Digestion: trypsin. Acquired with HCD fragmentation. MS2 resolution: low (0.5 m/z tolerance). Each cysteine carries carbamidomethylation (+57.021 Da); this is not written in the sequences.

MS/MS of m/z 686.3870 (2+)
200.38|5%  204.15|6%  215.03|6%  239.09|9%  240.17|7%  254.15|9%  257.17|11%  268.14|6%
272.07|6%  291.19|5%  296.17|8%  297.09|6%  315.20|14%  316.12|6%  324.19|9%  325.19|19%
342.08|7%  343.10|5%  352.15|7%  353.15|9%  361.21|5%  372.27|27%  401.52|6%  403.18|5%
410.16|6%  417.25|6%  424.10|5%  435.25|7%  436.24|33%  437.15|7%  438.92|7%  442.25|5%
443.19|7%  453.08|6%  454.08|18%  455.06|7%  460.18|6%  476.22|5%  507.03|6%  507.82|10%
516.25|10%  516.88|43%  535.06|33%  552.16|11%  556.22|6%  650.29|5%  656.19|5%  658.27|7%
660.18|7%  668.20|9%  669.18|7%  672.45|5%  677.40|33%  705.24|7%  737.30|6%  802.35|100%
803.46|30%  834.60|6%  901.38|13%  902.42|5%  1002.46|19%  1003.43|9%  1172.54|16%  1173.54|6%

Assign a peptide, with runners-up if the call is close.
QAGLTVPGIYGPAK - confident, 99%

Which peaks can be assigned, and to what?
{"y3": 315.20, "y4": 372.27, "y5": 535.06, "y7": 705.24, "y8": 802.35, "y9": 901.38, "y10": 1002.46, "y12": 1172.54, "b3": 257.17, "b3-H2O": 239.09, "b4-H2O": 352.15, "b5-H2O": 453.08, "b5-NH3": 454.08, "b6-H2O": 552.16, "b7-NH3": 650.29, "a4": 342.08, "a5": 443.19, "b4-NH3 or y7^2+": 353.15, "precursor-H2O^2+": 677.40, "b5-NH3 13C": 455.06, "y8 13C": 803.46, "y9 13C": 902.42, "y10 13C": 1003.43, "y12 13C": 1173.54}

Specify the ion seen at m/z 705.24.
m/z 705.24 is labelled y7, which refers to the last 7 residues (GIYGPAK), charge 1+.

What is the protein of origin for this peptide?
Uncharacterized protein YrdA (yrdA, O07079), residues 141 to 154.

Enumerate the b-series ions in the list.
b3.